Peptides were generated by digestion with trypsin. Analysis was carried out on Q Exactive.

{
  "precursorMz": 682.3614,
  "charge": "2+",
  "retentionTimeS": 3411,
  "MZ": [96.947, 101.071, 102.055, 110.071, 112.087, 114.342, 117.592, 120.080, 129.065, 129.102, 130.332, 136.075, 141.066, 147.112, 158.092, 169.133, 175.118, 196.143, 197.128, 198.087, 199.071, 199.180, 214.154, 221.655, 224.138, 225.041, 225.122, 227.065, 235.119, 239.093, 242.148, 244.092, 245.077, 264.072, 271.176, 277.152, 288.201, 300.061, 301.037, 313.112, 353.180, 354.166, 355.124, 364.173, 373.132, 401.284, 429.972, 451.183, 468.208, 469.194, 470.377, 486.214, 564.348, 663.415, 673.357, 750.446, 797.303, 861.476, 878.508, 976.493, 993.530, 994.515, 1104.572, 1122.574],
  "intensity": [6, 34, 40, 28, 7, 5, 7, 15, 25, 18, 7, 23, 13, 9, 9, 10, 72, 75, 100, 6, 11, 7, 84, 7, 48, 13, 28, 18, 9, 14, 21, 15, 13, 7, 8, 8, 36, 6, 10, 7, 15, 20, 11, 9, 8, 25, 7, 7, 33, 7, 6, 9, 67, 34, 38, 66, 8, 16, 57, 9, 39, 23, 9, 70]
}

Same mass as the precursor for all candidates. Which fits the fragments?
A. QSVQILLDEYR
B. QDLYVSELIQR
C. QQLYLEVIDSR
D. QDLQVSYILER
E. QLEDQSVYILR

Option: E; peptide: QLEDQSVYILR.

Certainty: almost certain
Matched peaks: 101.071 is a1, 102.055 is Imm-E, 112.087 is Imm-R-NH3, 136.075 is Imm-Y, 158.092 is y1-NH3, 175.118 is y1, 214.154 is a2, 224.138 is b2-H2O, 225.122 is b2-NH3, 227.065 is internal-ED-H2O, 242.148 is b2, 244.092 is internal-DQ, 245.077 is internal-ED, 271.176 is y2-NH3, 277.152 is internal-YI, 288.201 is y2, 353.180 is b3-H2O, 354.166 is b3-NH3, 355.124 is internal-EDQ-H2O, 373.132 is internal-EDQ, 401.284 is y3, 468.208 is b4-H2O, 469.194 is b4-NH3, 486.214 is b4, 564.348 is y4, 663.415 is y5, 673.357 is precursor-H2O²⁺, 750.446 is y6, 861.476 is y7-NH3, 878.508 is y7, 993.530 is y8, 1104.572 is y9-H2O, 1122.574 is y9